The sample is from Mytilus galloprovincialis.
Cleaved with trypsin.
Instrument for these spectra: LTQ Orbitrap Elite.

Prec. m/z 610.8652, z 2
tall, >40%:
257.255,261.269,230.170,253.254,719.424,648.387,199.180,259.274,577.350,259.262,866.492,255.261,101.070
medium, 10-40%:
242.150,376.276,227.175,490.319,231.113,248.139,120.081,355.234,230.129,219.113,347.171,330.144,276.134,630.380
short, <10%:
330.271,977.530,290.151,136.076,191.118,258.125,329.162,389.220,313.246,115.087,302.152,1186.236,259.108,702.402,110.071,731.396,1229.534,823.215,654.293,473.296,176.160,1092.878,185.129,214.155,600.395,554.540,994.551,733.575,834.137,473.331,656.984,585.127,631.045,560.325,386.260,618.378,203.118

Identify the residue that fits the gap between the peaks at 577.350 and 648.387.
The match is alanine (A): gap 71.037, residue mass 71.037.

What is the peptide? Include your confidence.
ILQFAASNK(+229.16)
Match confidence: 99%

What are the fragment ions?
101.070 [imm Q] | 120.081 [imm F] | 199.180 [a2] | 227.175 [b2] | 230.170 [tag ion] | 290.151 [internal-FAA] | 347.171 [internal-QFA] | 355.234 [b3] | 376.276 [y1] | 389.220 [internal-LQF] | 473.296 [y2-NH3] | 490.319 [y2] | 560.325 [y3-NH3] | 577.350 [y3] | 630.380 [y4-H2O] | 648.387 [y4] | 702.402 [y5-NH3] | 719.424 [y5] | 866.492 [y6] | 977.530 [y7-NH3] | 994.551 [y7]

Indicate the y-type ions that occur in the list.
y1, y2, y3, y4, y5, y6 and y7.

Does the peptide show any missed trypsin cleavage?
No missed sites.

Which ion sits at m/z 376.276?
Assignment for m/z 376.276: y1, i.e. the last residue (K), charge 1+.

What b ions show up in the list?
b2 and b3.